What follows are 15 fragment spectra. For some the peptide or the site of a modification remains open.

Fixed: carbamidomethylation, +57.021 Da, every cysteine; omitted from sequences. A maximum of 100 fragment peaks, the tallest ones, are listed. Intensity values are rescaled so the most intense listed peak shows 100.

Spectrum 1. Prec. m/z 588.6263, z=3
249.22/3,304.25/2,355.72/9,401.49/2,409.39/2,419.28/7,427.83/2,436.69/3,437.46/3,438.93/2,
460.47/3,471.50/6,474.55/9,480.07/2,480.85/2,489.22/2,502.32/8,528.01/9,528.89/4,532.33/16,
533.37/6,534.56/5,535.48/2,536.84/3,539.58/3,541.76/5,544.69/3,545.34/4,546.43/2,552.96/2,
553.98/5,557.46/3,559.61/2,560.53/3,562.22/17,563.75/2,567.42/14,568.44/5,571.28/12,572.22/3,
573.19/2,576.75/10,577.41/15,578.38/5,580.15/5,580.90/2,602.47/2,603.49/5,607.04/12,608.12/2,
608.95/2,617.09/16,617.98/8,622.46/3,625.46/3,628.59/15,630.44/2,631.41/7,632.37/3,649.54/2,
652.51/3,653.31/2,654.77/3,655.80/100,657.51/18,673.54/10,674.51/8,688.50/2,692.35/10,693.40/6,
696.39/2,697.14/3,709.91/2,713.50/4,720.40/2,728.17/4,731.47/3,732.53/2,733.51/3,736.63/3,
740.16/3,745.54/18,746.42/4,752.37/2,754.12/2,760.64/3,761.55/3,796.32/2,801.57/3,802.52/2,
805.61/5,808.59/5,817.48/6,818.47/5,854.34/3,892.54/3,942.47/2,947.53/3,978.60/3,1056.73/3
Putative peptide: GHYIIEYAGEVIDER [firm, 99%]
Observed mass: 1762.857 Da
Peak labels: 304.25 is y(2) +ER, 419.28 is y(3) +D, 532.33 is y(4) +I, 631.41 is y(5) +V, 817.48 is y(7) +GE, 713.50 is b(6), 947.53 is b(8) +YA, 474.55 is b(8)^2, 567.42 is b(10)^2 +GE, 617.09 is b(11)^2 +V, 673.54 is b(12)^2 +I, 533.37 is y(4) iso1, 632.37 is y(5) iso1

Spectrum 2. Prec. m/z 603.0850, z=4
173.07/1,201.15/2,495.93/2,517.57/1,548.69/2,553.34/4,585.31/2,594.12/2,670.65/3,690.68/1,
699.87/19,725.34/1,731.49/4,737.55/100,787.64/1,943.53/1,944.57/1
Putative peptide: TVLSTRPFQNAVSVLHAWAVGR [tentative, 60%]
Observed mass: 2408.311 Da
Peak labels: 548.69 is y(10)^2, 670.65 is y(18)^3, 699.87 is y(19)^3 +S, 201.15 is b(2) +TV, 737.55 is y(20)^3 or b(7)-H2O

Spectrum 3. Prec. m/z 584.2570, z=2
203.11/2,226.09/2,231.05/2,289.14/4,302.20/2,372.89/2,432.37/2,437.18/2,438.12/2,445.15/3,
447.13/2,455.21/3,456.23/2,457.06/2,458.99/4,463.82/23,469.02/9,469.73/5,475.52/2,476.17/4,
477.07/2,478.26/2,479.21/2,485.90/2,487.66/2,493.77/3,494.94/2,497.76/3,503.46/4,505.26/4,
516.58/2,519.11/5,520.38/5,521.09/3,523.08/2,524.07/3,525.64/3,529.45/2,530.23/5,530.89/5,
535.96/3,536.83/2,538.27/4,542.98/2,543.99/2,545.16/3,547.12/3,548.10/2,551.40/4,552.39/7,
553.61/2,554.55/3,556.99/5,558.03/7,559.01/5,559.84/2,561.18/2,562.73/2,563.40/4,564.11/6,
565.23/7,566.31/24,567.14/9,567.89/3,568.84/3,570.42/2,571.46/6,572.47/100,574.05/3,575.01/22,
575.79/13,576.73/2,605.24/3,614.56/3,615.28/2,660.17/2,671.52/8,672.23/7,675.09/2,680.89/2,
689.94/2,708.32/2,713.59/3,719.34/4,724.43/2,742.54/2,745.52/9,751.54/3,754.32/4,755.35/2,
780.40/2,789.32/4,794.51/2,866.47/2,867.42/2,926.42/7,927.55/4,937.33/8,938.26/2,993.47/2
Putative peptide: MVAM[Oxidation]NCGVNR [good, 90%]
Observed mass: 1166.499 Da
Peak labels: 289.14 is y(2) +NR, 445.15 is y(4) +GV, 605.24 is y(5) +C, 719.34 is y(6) +N, 866.47 is y(7) +M[Oxidation], 937.33 is y(8) +A, 469.02 is y(8)^2, 993.47 is b(9), 545.16 is b(5)-H2O, 575.01 is parent-H2O^2, 938.26 is y(8) iso1

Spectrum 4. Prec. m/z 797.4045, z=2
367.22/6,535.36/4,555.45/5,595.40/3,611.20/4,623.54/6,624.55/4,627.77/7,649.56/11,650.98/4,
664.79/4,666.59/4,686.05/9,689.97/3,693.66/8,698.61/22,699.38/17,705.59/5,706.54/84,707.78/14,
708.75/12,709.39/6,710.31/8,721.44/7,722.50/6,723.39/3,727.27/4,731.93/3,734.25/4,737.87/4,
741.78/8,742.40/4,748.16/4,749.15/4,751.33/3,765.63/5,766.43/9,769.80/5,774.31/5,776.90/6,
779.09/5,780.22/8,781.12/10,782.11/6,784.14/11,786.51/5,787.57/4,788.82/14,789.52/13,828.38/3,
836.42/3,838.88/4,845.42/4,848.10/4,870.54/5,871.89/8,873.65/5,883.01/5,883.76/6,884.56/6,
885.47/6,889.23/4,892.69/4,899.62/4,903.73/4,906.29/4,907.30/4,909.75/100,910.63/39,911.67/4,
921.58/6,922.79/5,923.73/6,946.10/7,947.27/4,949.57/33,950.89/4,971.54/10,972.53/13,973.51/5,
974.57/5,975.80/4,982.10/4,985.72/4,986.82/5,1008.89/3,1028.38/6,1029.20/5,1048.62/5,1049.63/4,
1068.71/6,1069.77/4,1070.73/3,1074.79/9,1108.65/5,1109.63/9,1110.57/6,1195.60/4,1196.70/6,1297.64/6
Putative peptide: VVVTSHSYGENVFR [good, 90%]
Observed mass: 1592.794 Da
Peak labels: 535.36 is y(4), 721.44 is y(6) +GE, 971.54 is y(8) +SY, 1108.65 is y(9) +H, 1195.60 is y(10) +S, 698.61 is y(12)^2 +VT, 710.31 is b(7), 595.40 is a(6)

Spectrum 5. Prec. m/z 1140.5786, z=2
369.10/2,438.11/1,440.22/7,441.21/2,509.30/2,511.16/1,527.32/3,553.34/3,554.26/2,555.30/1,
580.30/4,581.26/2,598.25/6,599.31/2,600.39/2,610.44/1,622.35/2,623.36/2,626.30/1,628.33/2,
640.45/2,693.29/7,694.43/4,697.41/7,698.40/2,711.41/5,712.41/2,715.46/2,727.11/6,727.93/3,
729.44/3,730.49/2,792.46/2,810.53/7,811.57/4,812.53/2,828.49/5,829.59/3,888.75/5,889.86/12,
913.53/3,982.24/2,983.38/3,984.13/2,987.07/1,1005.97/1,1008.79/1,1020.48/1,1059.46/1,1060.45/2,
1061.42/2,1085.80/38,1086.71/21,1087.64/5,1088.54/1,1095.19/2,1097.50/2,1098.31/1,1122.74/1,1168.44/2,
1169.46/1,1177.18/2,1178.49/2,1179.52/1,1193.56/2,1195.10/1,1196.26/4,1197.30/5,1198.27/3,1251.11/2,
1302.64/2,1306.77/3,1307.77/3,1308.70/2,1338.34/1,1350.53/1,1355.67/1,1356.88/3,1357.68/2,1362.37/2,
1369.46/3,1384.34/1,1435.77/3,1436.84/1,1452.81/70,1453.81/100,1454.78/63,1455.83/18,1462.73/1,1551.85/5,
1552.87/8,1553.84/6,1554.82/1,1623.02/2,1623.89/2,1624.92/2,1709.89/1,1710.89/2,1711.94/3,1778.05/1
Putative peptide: SIDAALSAVPPQATACCLAHVK [good, 90%]
Observed mass: 2279.143 Da
Peak labels: 1452.81 is y(13), 727.11 is y(13)^2, 1551.85 is y(14) +V, 729.44 is b(8), 828.49 is b(9) +V, 1553.84 is b(16), 1435.77 is y(13)-NH3, 440.22 is b(5)-H2O, 553.34 is b(6)-H2O, 711.41 is b(8)-H2O, 810.53 is b(9)-H2O, 441.21 is b(5)-H2O iso1, 730.49 is b(8) iso1, 811.57 is b(9)-H2O iso1, 829.59 is b(9) iso1, 1436.84 is y(13)-NH3 iso1, 1554.82 is b(16) iso1

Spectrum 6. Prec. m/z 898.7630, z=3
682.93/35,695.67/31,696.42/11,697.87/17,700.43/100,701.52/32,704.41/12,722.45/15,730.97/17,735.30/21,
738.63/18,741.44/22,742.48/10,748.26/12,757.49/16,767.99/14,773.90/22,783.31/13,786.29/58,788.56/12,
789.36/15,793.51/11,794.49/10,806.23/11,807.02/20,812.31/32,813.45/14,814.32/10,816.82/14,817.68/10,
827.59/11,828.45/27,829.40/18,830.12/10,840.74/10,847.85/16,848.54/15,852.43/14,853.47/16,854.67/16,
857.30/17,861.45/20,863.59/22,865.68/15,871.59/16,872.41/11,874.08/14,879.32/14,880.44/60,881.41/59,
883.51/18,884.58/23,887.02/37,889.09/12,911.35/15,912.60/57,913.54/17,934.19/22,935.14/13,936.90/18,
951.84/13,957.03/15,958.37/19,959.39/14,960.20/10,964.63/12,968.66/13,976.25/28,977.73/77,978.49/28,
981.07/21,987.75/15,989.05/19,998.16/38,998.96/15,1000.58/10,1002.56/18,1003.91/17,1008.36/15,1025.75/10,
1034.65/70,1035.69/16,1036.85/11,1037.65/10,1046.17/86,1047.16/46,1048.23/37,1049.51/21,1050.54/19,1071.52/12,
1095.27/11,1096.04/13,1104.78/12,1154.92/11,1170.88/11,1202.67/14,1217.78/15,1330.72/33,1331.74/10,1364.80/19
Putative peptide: LFDEVHSTAAMQPSMHPDPEVLSR [firm, 99%]
Observed mass: 2693.267 Da
Peak labels: 700.43 is y(6), 912.60 is y(8) +PD, 1364.80 is y(12), 682.93 is y(12)^2, 934.19 is y(17)^2, 977.73 is y(18)^2 +S, 1046.17 is y(19)^2 +H, 741.44 is b(6), 828.45 is b(7) +S, 1000.58 is b(9) +TA, 1071.52 is b(10) +A, 1202.67 is b(11) +M, 1330.72 is b(12) +Q, 998.16 is b(18)^2, 812.31 is y(14)^2 or y(22)^3, 701.52 is y(6) iso1, 742.48 is b(6) iso1, 829.40 is b(7) iso1, 913.54 is y(8) iso1, 1331.74 is b(12) iso1

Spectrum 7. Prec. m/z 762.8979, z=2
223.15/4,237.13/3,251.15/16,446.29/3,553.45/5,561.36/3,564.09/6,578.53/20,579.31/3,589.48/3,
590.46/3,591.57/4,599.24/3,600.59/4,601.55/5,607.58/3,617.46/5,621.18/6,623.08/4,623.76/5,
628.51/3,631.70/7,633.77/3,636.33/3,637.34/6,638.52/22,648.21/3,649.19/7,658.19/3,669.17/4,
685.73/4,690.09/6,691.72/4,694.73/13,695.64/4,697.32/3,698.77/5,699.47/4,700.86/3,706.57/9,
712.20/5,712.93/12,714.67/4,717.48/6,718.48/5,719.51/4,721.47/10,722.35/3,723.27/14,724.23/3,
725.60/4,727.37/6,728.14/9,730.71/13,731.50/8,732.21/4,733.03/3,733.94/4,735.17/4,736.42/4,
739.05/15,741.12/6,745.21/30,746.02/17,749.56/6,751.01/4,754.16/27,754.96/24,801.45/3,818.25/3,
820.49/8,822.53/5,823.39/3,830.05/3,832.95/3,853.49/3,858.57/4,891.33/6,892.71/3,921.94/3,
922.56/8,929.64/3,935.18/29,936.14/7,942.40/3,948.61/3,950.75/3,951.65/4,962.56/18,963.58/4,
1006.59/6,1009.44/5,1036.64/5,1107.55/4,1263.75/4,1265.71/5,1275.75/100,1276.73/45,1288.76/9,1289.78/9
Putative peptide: HVDEDEKLALLDK [good, 90%]
Observed mass: 1523.781 Da
Peak labels: 929.64 is y(8), 1288.76 is y(11) +DED, 694.73 is y(12)^2 +V, 237.13 is b(2) +HV, 853.49 is b(7), 1263.75 is b(11), 754.16 is parent-H2O^2, 1289.78 is y(11) iso1

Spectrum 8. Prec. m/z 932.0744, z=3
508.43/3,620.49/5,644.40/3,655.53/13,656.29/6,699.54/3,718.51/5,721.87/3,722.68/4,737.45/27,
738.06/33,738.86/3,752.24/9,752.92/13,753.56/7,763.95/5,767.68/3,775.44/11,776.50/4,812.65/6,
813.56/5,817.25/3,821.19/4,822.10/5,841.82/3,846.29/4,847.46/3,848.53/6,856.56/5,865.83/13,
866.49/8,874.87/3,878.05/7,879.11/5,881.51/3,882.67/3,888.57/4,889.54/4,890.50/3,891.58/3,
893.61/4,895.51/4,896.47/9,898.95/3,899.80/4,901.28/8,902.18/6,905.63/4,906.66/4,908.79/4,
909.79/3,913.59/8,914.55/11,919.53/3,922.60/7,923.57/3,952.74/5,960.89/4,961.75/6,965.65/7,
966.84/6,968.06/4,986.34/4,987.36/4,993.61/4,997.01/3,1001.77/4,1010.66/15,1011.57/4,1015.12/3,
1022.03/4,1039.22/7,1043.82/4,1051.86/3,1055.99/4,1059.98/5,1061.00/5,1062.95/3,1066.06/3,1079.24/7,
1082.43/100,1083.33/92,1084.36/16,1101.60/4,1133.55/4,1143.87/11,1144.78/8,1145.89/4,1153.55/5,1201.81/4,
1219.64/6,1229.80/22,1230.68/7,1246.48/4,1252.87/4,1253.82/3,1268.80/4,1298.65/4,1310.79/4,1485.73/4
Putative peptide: unknown
Observed mass: 2793.201 Da

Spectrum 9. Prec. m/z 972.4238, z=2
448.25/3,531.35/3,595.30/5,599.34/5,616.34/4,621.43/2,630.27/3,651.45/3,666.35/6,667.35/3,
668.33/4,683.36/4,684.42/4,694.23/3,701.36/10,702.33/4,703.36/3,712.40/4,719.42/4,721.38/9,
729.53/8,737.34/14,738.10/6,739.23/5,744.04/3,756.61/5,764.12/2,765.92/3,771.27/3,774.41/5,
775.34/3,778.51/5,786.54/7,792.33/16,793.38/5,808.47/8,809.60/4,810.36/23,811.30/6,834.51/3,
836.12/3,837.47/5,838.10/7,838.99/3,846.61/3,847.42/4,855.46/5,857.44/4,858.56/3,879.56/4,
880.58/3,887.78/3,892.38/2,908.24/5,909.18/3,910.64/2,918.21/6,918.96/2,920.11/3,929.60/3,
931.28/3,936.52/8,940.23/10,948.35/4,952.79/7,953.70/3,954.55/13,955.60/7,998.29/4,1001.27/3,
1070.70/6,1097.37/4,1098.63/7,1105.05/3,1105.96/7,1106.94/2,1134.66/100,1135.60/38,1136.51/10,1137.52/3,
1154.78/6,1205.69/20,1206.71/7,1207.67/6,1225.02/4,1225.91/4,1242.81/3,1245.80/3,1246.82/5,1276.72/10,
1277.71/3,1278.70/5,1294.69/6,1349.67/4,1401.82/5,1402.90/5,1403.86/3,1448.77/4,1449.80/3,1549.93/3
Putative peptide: SFCTGDAAPTGAAAAM[Oxidation]LCR [firm, 99%]
Observed mass: 1942.833 Da
Peak labels: 448.25 is y(3) +LCR, 595.30 is y(4) +M[Oxidation], 666.35 is y(5) +A, 737.34 is y(6) +A, 808.47 is y(7) +A, 879.56 is y(8) +A, 936.52 is y(9) +G, 1134.66 is y(11) +PT, 1205.69 is y(12) +A, 1276.72 is y(13) +A, 1448.77 is y(15) +GD, 668.33 is b(6), 810.36 is b(8) +AA, 1278.70 is b(14), 1349.67 is b(15) +A, 719.42 is y(6)-H2O, 721.38 is b(7)-H2O, 792.33 is b(8)-H2O, 667.35 is y(5) iso1, 809.60 is y(7) iso1, 811.30 is b(8) iso1, 880.58 is y(8) iso1, 1135.60 is y(11) iso1, 1206.71 is y(12) iso1, 1277.71 is y(13) iso1, 1449.80 is y(15) iso1

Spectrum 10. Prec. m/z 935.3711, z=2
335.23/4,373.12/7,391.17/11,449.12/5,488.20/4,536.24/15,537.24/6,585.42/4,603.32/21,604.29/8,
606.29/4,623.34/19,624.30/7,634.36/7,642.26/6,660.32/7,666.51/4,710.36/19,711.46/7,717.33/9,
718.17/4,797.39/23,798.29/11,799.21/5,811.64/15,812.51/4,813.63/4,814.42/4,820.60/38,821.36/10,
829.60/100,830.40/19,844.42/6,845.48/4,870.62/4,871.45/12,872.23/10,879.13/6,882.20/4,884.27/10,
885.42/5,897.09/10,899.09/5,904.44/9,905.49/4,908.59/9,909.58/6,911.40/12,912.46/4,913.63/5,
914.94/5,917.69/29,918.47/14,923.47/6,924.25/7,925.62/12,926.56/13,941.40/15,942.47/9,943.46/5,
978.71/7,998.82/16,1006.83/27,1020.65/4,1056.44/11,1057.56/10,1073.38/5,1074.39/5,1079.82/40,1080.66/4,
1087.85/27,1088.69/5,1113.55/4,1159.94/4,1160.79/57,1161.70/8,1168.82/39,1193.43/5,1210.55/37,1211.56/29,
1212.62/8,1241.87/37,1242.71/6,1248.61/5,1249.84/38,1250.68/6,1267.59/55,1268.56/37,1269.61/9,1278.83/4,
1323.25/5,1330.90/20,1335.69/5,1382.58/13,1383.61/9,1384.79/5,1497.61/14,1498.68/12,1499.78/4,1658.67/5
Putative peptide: LVCDDGPGDGSSSSSNCR [firm, 99%]
Observed mass: 1868.728 Da
Peak labels: 335.23 is y(2) +CR, 449.12 is y(3) +N, 536.24 is y(4) +S, 623.34 is y(5) +S, 710.36 is y(6) +S, 797.39 is y(7) +S, 884.27 is y(8) +S, 941.40 is y(9) +G, 1056.44 is y(10) +D, 1113.55 is y(11) +G, 1210.55 is y(12) +P, 1267.59 is y(13) +G, 634.36 is y(13)^2, 1382.58 is y(14) +D, 1497.61 is y(15) +D, 829.60 is y(16)^2 +C, 373.12 is b(3) +LVC, 488.20 is b(4) +D, 603.32 is b(5) +D, 660.32 is b(6) +G, 814.42 is b(8) +PG, 1073.38 is b(11) +DGS, 606.29 is y(5)-NH3, 923.47 is y(9)-H2O, 1193.43 is y(12)-NH3, 820.60 is y(16)-H2O^2, 585.42 is b(5)-H2O, 642.26 is b(6)-H2O, 911.40 is b(9)-H2O, 926.56 is parent-H2O^2, 537.24 is y(4) iso1, 604.29 is b(5) iso1, 624.30 is y(5) iso1, 711.46 is y(6) iso1, 798.29 is y(7) iso1, 885.42 is y(8) iso1, 912.46 is b(9)-H2O iso1, 942.47 is y(9) iso1, 1057.56 is y(10) iso1, 1211.56 is y(12) iso1, 1268.56 is y(13) iso1, 1383.61 is y(14) iso1, 1498.68 is y(15) iso1

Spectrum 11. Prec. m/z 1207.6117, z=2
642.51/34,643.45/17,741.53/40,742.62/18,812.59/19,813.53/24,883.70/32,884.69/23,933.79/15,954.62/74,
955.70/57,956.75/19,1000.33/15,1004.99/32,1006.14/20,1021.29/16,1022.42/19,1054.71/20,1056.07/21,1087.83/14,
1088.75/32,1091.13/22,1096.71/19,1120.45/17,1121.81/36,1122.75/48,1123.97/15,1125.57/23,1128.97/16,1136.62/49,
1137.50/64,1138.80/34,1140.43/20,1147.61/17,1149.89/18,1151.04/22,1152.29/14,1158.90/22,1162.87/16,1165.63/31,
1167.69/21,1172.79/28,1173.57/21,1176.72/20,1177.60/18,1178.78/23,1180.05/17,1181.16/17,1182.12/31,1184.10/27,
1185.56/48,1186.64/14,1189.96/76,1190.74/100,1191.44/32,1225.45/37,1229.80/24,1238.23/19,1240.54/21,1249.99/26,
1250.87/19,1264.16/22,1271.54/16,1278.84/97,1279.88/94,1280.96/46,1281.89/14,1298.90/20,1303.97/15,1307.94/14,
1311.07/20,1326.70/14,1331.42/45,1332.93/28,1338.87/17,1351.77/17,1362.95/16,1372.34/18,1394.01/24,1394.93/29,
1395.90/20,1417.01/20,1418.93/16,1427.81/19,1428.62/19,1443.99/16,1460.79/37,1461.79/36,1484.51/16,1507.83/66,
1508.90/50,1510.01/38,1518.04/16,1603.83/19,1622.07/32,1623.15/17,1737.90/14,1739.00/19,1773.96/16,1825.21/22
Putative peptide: ADEGAFSDLDDPQVAAAVLQLIR [good, 90%]
Observed mass: 2413.209 Da
Peak labels: 642.51 is y(5), 741.53 is y(6) +V, 812.59 is y(7) +A, 883.70 is y(8) +A, 954.62 is y(9) +A, 1278.84 is y(12) +PQV, 1394.01 is y(13) +D, 1508.90 is y(14) +D, 1622.07 is y(15) +L, 1136.62 is b(11), 1460.79 is b(14) +PQV, 643.45 is y(5) iso1, 742.62 is y(6) iso1, 955.70 is y(9) iso1, 1279.88 is y(12) iso1, 1461.79 is b(14) iso1, 1510.01 is y(14) iso1, 1623.15 is y(15) iso1

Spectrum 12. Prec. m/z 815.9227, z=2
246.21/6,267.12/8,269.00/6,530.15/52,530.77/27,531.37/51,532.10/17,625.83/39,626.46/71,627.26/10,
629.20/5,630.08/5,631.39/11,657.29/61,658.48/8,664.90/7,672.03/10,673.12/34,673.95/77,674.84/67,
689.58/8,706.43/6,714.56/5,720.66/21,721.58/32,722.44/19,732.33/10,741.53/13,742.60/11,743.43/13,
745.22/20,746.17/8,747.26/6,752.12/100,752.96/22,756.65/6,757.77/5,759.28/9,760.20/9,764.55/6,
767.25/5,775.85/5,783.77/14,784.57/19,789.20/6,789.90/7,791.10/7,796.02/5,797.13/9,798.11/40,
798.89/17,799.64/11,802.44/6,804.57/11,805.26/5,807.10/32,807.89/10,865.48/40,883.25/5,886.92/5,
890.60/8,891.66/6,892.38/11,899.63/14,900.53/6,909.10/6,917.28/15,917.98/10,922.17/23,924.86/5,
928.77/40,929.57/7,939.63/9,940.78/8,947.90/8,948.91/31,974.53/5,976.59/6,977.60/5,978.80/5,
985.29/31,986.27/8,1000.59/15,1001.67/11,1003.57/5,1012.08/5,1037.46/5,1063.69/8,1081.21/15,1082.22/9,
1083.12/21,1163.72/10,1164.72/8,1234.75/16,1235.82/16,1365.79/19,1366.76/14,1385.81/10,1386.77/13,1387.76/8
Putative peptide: KHMAYTGTPILGDAR [firm, 99%]
Observed mass: 1629.831 Da
Peak labels: 246.21 is y(2) +AR, 741.53 is y(7), 899.63 is y(9) +GT, 1000.59 is y(10) +T, 1163.72 is y(11) +Y, 1234.75 is y(12) +A, 1365.79 is y(13) +M, 752.12 is y(14)^2 +H, 631.39 is b(5), 732.33 is b(6) +T, 789.20 is b(7) +G, 890.60 is b(8) +T, 1385.81 is b(13), 807.10 is parent-H2O^2, 900.53 is y(9) iso1, 1001.67 is y(10) iso1, 1164.72 is y(11) iso1, 1366.76 is y(13) iso1

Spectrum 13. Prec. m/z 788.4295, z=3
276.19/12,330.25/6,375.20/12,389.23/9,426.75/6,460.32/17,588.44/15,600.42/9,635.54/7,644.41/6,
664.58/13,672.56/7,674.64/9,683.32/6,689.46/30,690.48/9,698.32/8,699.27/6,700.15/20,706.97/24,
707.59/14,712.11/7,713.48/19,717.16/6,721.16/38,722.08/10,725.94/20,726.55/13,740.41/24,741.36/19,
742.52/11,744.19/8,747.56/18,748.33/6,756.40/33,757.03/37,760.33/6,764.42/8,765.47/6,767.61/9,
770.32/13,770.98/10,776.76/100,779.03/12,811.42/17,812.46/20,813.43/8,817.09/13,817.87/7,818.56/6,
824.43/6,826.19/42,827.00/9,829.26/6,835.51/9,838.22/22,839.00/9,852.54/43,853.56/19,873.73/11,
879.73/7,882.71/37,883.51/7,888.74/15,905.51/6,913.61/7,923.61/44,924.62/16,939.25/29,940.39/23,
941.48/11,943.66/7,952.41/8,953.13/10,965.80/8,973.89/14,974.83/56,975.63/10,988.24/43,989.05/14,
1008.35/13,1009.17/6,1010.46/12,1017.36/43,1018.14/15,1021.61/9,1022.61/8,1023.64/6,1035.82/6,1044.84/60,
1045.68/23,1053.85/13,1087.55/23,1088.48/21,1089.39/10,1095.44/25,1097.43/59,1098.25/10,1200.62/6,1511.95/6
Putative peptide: GISSAAILVTYHNIAYTQALTR [firm, 99%]
Observed mass: 2362.267 Da
Peak labels: 276.19 is y(2) +TR, 389.23 is y(3) +L, 460.32 is y(4) +A, 588.44 is y(5) +Q, 689.46 is y(6) +T, 852.54 is y(7) +Y, 426.75 is y(7)^2, 923.61 is y(8) +A, 725.94 is y(12)^2, 776.76 is y(13)^2 +T, 826.19 is y(14)^2 +V, 882.71 is y(15)^2 +L, 939.25 is y(16)^2 +I, 974.83 is y(17)^2 +A, 1010.46 is y(18)^2 +A, 1053.85 is y(19)^2 +S, 1097.43 is y(20)^2 +S, 600.42 is b(7), 713.48 is b(8) +L, 812.46 is b(9) +V, 913.61 is b(10) +T, 664.58 is b(13)^2 +YHN, 721.16 is b(14)^2 +I, 1511.95 is b(15) +A, 756.40 is b(15)^2, 838.22 is b(16)^2 +Y, 888.74 is b(17)^2 +T, 988.24 is b(19)^2 +QA, 1044.84 is b(20)^2 +L, 1095.44 is b(21)^2 +T, 672.56 is y(6)-NH3, 835.51 is y(7)-NH3, 905.51 is y(8)-H2O, 635.54 is y(11)-H2O^2, 717.16 is y(12)-H2O^2, 965.80 is y(17)-H2O^2, 712.11 is b(14)-H2O^2, 747.56 is b(15)-H2O^2, 879.73 is b(17)-H2O^2, 943.66 is b(18)-H2O^2, 1035.82 is b(20)-H2O^2, 690.48 is y(6) iso1, 813.43 is b(9) iso1, 853.56 is y(7) iso1, 924.62 is y(8) iso1

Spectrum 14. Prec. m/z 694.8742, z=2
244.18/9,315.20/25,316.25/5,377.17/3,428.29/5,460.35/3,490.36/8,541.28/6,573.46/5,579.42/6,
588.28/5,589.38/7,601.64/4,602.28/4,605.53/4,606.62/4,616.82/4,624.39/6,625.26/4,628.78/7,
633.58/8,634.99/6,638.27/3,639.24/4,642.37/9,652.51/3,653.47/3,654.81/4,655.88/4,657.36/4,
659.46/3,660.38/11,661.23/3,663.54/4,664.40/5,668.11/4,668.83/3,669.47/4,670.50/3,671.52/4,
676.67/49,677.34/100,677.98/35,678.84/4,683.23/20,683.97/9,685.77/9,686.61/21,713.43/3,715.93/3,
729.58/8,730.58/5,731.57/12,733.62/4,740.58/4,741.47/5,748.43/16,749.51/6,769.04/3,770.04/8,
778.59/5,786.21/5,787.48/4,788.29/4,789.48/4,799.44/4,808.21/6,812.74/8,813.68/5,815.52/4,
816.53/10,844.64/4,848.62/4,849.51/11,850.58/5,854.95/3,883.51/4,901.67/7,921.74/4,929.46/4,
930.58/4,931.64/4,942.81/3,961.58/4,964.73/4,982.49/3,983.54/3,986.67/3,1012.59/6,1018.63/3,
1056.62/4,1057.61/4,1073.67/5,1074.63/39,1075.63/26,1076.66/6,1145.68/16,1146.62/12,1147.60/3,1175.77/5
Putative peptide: DAESGLFQLLAPK [firm, 99%]
Observed mass: 1387.734 Da
Peak labels: 244.18 is y(2) +PK, 315.20 is y(3) +A, 428.29 is y(4) +L, 669.47 is y(6) +QL, 816.53 is y(7) +F, 986.67 is y(9) +GL, 1073.67 is y(10) +S, 961.58 is b(9), 1074.63 is b(10) +L, 1145.68 is b(11) +A, 685.77 is parent-H2O^2, 1075.63 is b(10) iso1, 1146.62 is b(11) iso1

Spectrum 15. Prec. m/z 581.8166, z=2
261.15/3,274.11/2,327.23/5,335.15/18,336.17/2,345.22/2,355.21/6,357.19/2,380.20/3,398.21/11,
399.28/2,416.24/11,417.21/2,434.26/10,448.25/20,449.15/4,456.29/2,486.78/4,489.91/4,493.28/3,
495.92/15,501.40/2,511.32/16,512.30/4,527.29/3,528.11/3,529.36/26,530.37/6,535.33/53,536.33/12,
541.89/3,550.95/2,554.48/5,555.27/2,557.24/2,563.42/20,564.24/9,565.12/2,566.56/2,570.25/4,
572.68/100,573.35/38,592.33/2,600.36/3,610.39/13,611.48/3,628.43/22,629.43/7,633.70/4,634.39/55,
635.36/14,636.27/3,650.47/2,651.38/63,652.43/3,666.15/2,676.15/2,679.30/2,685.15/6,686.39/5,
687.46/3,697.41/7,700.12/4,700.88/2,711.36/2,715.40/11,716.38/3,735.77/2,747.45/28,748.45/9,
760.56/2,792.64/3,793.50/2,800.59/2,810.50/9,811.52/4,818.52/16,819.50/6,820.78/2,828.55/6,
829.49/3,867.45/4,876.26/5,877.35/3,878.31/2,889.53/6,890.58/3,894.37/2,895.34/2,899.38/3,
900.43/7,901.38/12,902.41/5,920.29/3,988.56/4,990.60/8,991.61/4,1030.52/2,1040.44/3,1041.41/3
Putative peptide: TATAAIVSLCR [firm, 99%]
Observed mass: 1161.619 Da
Peak labels: 335.15 is y(2) +CR, 448.25 is y(3) +L, 535.33 is y(4) +S, 634.39 is y(5) +V, 747.45 is y(6) +I, 818.52 is y(7) +A, 889.53 is y(8) +A, 990.60 is y(9) +T, 495.92 is y(9)^2, 274.11 is b(3) +TAT, 345.22 is b(4) +A, 416.24 is b(5) +A, 529.36 is b(6) +I, 628.43 is b(7) +V, 715.40 is b(8) +S, 828.55 is b(9) +L, 988.56 is b(10) +C, 327.23 is b(4)-H2O, 398.21 is b(5)-H2O, 511.32 is b(6)-H2O, 610.39 is b(7)-H2O, 697.41 is b(8)-H2O, 810.50 is b(9)-H2O, 572.68 is parent-H2O^2, 399.28 is b(5)-H2O iso1, 417.21 is b(5) iso1, 449.15 is y(3) iso1, 512.30 is b(6)-H2O iso1, 530.37 is b(6) iso1, 536.33 is y(4) iso1, 611.48 is b(7)-H2O iso1, 629.43 is b(7) iso1, 635.36 is y(5) iso1, 716.38 is b(8) iso1, 748.45 is y(6) iso1, 811.52 is b(9)-H2O iso1, 819.50 is y(7) iso1, 829.49 is b(9) iso1, 890.58 is y(8) iso1, 991.61 is y(9) iso1

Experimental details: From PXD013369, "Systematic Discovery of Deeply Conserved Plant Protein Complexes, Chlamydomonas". The sample originates from Chlamydomonas reinhardtii. Native lysis (liquid N2 grinding, freeze-thaw, NP40 buffer, sonication) or CelLytic PN nuclear extraction; SEC (BioSep-SEC-s4000) or mixed-bed ion exchange (PolyWAX-PolyWAX-PolyCAT); trypsin digestion (SP3 or in solution); C18 desalting; 75 min topspeed CID LC-MS/MS on Orbitrap Fusion or Fusion Lumos. Protease used: trypsin. Fragment tolerance: 0.5 m/z.